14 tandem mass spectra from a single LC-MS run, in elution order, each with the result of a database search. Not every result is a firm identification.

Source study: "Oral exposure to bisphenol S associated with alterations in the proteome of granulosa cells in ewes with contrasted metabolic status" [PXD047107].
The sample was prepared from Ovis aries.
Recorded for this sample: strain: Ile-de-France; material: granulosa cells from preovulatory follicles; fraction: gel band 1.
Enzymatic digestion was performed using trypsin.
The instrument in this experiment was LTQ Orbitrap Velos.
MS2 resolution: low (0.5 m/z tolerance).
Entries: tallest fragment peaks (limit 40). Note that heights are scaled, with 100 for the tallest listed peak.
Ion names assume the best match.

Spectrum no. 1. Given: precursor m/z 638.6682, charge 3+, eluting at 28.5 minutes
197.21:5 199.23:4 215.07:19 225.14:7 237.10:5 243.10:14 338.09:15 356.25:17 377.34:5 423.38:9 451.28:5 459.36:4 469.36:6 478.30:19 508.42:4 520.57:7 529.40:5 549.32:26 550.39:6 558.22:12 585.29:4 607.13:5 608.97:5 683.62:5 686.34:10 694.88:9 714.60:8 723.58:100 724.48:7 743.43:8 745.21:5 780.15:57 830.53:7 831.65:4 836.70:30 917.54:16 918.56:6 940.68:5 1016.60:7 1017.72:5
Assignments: y3 +TTR (377.34), y4 +T (478.30), y5 +A (549.32), y6 +H (686.34), y7 +G (743.43), y8 +S (830.53), y9 +S (917.54), y9^2 (459.36), y10 +V (1016.60), y13^2 +N(+0.98)EK (694.88), y14^2 +G (723.58), y15^2 +I (780.15), y16^2 +L (836.70), y16^3 (558.22), b2 +EL (243.10), b3 +L (356.25), b4 +I (469.36), b13^2 (683.62), b2-H2O (225.14), b4-H2O (451.28), b5-H2O (508.42), y5+i (550.39), y8+i (831.65), y9+i (918.56), y10+i (1017.72)
Top hit: ELLIGN(+0.98)EKVSSGHATTTR, 0.90
Cleavages seen: 12 of 17
Observed mass: 1912.983 Da
Order taken from the database: E1-L2, N6-K8, T16-R18

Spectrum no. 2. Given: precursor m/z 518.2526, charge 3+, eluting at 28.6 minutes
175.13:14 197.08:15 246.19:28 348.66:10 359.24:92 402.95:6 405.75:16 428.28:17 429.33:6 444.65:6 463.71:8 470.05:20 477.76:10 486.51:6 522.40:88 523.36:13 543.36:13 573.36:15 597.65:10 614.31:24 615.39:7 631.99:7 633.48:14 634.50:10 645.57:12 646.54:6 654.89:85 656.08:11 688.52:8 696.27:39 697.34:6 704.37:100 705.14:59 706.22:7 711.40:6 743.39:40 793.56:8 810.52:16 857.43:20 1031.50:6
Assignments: y1 +R (175.13), y2 +A (246.19), y3 +L (359.24), y4 +Y (522.40), y5 +C(+71.04) (696.27), y5^2 (348.66), y6 +N (810.52), y6^2 (405.75), y7^2 +E (470.05), b4 (428.28), b5 +D (543.36), b6 +A (614.31), b7 +E (743.39), b8 +N (857.43), b9 +C(+71.04) (1031.50), b10^2 +Y (597.65), b11-H2O^2 (645.57), y4+i (523.36), b6+i (615.39), y5+i (697.34)
Top hit: KAVEDAENC(+71.04)YLAR, 0.90
Cleavages seen: 9 of 12
Observed mass: 1551.736 Da
Order taken from the database: K1-E4

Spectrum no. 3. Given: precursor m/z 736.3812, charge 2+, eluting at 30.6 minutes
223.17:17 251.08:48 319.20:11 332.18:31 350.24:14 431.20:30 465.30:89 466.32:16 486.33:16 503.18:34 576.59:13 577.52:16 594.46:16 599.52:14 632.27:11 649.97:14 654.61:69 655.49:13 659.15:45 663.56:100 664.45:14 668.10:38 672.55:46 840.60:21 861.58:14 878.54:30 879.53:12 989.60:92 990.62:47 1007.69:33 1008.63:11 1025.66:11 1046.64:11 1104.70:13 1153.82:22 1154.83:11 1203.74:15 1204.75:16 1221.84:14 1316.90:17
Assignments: y7 (840.60), y8 +E(+37.95) (1007.69), y10 +VD (1221.84), y11^2 +L (668.10), b2 +HL (251.08), b3 +V (350.24), b4 +D (465.30), b5 +E(+37.95) (632.27), b8^2 +PQN (486.33), b10^2 +LI (599.52), b11^2 +K (663.56), y10-H2O (1203.74), b3-H2O (332.18), a2 (223.17), b4+i (466.32), y8+i (1008.63)
Top hit: HLVDEPQNLIKK with a calcium ion in place of two protons (+37.947 Da); the site is not settled, 0.90
Observed mass: 1470.748 Da

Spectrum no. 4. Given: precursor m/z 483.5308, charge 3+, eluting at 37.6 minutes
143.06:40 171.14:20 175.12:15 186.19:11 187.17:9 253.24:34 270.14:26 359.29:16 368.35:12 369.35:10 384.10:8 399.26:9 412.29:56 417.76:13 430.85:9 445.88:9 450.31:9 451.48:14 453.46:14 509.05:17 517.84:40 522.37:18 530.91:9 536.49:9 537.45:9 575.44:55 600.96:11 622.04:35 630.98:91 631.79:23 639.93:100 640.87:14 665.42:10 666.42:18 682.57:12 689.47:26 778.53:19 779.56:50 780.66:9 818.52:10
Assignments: y1 +R (175.12), y3 +LA (359.29), y4 +Y (522.37), y8^2 (517.84), y9^2 +D (575.44), y10^2 +E (639.93), y11^2 +V (689.47), b2 +AV (171.14), b7^2 (384.10), a2 (143.06)
Top hit: AVEDAENC(+57.02)YLAR + a calcium ion in place of two protons (+37.947 Da) (site open), 0.90
Observed mass: 1447.571 Da

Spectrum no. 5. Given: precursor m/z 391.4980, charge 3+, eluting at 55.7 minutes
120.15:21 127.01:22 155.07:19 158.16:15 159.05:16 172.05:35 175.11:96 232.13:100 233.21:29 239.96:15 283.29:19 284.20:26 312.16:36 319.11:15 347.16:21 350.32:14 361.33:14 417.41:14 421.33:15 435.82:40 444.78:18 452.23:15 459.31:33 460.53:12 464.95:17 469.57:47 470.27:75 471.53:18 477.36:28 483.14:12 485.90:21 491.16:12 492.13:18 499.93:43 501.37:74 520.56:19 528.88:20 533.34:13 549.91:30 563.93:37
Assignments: y1 +R (175.11), y2 +H (312.16), y3 +F (459.31), y5^2 +DF (361.33), y6^2 +E(+37.95) (444.78), y7^2 +L (501.37), b2 +GN (172.05), b4 +LE(+37.95) (452.23), b5^2 +D (284.20), b8^2 +FFH (499.93), b2-NH3 (155.07), imm(F) (120.15)
Top hit: GNLEDFFHR plus a calcium ion in place of two protons (+37.947 Da), site not determined, 0.90
Observed mass: 1171.472 Da

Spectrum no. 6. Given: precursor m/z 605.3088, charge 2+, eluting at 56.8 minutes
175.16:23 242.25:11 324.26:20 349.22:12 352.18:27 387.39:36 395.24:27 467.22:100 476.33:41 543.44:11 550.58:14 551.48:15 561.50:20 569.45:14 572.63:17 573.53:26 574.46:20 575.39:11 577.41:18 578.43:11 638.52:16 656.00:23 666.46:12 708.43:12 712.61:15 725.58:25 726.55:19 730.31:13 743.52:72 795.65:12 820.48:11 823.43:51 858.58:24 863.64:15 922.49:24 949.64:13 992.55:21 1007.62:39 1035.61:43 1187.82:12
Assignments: y1 +R (175.16), y3 +VL (387.39), y6 +QVE (743.52), y7 +D (858.58), b3 +SLE(+21.98) (352.18), b4 +D (467.22), b7 +QVE (823.43), b8 +V (922.49), b9 +L (1035.61), y6-H2O (725.58), y8-NH3 (992.55), a3 (324.26), a9 (1007.62)
Top hit: SLEDQVEVLR with a sodium ion in place of a proton (+21.982 Da) (unlocalised), 0.90
Observed mass: 1208.603 Da

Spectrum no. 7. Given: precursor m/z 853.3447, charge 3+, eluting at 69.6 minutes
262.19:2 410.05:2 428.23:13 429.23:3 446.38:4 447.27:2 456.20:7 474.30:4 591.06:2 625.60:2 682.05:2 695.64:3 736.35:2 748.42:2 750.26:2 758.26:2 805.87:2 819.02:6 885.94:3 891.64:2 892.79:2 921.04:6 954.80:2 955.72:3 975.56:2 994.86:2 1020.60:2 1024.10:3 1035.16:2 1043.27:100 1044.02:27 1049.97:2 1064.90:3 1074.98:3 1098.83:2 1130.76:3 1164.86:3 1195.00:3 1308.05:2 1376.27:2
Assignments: y15^2 (921.04), y16^2 +F (994.86), y17^2 +P (1043.27), y19^2 +GW (1164.86), b4 (474.30), a4 (446.38)
Top hit: ETGWPFC(+57.02)ADEDWGEKC(+71.04)PSGC(+57.02)R, 0.35
Observed mass: 2557.012 Da

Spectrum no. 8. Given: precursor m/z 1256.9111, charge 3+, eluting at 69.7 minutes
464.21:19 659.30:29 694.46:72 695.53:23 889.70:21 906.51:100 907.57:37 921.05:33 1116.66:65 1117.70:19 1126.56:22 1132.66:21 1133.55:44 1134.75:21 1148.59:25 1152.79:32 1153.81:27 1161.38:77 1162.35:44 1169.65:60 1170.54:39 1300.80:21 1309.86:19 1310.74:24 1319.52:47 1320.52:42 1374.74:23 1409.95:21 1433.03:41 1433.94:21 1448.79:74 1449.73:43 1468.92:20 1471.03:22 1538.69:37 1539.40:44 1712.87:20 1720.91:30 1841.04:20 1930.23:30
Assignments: y4 (464.21), y6 +TE (694.46), y8 +PD (906.51), y10 +QV (1133.55), y13 +LSD (1448.79), y17 (1841.04), y17^2 (921.05), y24^2 (1319.52), y31^2 (1720.91), b21^2 (1161.38), b28^2 (1538.69), b24-H2O^2 (1309.86), y6+i (695.53), y8+i (907.57), y10+i (1134.75), y13+i (1449.73)
Top hit: TLNPEYLGQDGVQREEVPAADLSDQVPDTESETK with a potassium ion in place of a proton (+37.956 Da) (unlocalised), 0.40
Observed mass: 3767.711 Da

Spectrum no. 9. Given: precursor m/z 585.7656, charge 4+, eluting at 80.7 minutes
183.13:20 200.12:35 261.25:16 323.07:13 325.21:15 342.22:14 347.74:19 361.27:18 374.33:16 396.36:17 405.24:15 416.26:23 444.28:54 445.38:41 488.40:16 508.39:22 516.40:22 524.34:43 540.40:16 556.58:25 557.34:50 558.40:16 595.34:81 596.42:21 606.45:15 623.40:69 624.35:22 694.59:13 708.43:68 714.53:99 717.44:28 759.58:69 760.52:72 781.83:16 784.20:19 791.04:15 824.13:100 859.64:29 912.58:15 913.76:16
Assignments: y3 +GGK (261.25), y4 +L (374.33), y5 +A (445.38), y7 +WE (760.52), y14^2 (759.58), y15^2 +E (824.13), y16^2 +A (859.64), b2 +AQ (200.12), b4 +PV (396.36), b5 +Q (524.34), b6 +V (623.40), b7 +A (694.59), b14^2 (717.44), b15^2 +F (791.04), y6-NH3 (557.34), b2-NH3 (183.13), b6-NH3 (606.45), b14-H2O^2 (708.43), y6-NH3+i (558.40), b6+i (624.35)
Top hit: AQPVQVAEGSEPDSFWEALGGK with a calcium ion in place of two protons (+37.947 Da) (unlocalised), 0.40
Observed mass: 2339.033 Da

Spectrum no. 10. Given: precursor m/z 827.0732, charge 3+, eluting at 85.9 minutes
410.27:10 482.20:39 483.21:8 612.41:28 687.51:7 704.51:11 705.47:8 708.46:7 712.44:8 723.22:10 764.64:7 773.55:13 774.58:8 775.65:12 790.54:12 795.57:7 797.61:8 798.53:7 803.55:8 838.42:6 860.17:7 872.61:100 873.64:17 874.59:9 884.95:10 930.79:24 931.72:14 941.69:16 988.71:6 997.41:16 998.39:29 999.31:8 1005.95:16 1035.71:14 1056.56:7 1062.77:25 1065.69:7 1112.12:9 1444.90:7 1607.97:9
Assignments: nothing assigned
Top hit: no reliable match
Observed mass: 2478.198 Da

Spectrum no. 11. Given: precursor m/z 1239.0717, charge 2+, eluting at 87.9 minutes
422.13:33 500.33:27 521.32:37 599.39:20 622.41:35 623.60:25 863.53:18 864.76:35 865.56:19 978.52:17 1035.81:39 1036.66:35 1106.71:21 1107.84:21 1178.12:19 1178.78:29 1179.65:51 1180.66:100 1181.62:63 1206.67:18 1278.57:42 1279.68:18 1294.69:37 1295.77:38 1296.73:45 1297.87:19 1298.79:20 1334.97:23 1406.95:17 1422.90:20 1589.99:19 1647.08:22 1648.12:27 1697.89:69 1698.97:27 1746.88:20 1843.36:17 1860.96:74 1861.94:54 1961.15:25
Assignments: y4 (521.32), y5 +T (622.41), y7 +GW (865.56), y9 +GN (1036.66), y11 +GS (1180.66), y12 +D (1295.77), y15 +C(+57.02)EI (1697.89), y16 +Y (1860.96), b10 (1296.73), y10-NH3 (1106.71), b4-NH3 (500.33), b5-NH3 (599.39), b10+i (1297.87), y15+i (1698.97), y16+i (1861.94)
Top hit: QQFLVYC(+57.02)EIDGSGNGWTVFQK as its M+1 isotope, 0.70 / Q(+0.98)QFLVYC(+57.02)EIDGSGNGWTVFQK, 0.05 / QQ(+0.98)FLVYC(+57.02)EIDGSGNGWTVFQK, 0.05
Observed mass: 2476.129 Da (M+1 peak)

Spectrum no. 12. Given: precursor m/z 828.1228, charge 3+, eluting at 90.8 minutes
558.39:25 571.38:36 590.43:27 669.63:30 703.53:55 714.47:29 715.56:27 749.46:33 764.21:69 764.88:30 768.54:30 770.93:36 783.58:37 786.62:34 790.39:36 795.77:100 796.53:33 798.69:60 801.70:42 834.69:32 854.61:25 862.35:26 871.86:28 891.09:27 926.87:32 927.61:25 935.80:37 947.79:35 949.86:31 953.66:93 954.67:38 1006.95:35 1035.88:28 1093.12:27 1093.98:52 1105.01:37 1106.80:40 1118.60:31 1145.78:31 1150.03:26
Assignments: y5 (590.43), y6 +L (703.53), y8 +HL (953.66), y12^2 (669.63), y14^2 +PD(+21.98) (786.62), y16^2 +LG (871.86), y17^2 +Q (935.80), y19^2 +SL (1035.88), y20^2 +D (1093.12), y21^2 +L (1150.03), b8 (854.61), b11 +GPD(+21.98) (1145.78), y8+i (954.67)
Top hit: ALLDSLQLGPDALTVHLLNEVTK with a sodium ion in place of a proton (+21.982 Da); the site is not settled, 0.90
Observed mass: 2481.347 Da

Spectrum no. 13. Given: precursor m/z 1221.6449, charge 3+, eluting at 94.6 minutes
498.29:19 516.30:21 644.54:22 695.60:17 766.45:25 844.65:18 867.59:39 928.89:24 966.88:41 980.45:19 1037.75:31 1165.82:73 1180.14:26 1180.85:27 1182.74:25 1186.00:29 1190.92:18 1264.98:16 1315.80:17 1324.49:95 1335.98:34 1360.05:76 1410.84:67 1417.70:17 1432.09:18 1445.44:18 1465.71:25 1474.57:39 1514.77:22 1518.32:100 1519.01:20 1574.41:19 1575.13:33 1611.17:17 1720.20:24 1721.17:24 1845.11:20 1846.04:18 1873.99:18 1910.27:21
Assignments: y6 (695.60), y7 +A (766.45), y8 +T (867.59), y10 +AV (1037.75), y11 +Q (1165.82), y12 +V (1264.98), y13 +A (1335.98), y17 (1720.20), y23^2 (1180.85), y25^2 +C(+71.04)I (1324.49), y26^2 +A (1360.05), y28^2 +QT (1474.57), y30^2 +LS (1574.41), b5 (516.30), b8 +LSQ (844.65), b17 (1845.11), y28-H2O^2 (1465.71), b5-H2O (498.29), b14-H2O (1514.77), y19^2 or y9 (966.88), y17+i (1721.17), b17+i (1846.04)
Top hit: SLEDALSQTAC(+71.04)ITQQAIVAQNAAVQAVTAHANILK, 0.85
Cleavages seen: 15 of 34
Observed mass: 3661.913 Da
Order taken from the database: S1-A5, L6-S7, C11-I12, T13-I17, A19-A22, A26-V27, H30-K35

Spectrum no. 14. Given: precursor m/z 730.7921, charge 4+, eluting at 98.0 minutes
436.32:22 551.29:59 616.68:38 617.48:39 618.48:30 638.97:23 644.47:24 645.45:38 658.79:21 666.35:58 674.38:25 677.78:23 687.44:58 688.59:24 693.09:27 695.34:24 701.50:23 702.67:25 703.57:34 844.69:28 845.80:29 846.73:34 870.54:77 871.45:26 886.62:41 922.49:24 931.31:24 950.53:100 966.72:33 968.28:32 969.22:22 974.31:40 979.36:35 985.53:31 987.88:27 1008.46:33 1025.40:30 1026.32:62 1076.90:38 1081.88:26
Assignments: y4 (436.32), y5 +D (551.29), y6 +D (666.35), y8 +FG (870.54), y9 +D (985.53), y15^2 (846.73), y21^2 (1081.88), b19^2 (1026.32), y18^2 or b18^2 (968.28), y8+i (871.45)
Top hit: LTYAYFIGGDAGDAFDGYDFGDDSSDK + a potassium ion in place of a proton (+37.956 Da) (site open), 0.40
Observed mass: 2919.139 Da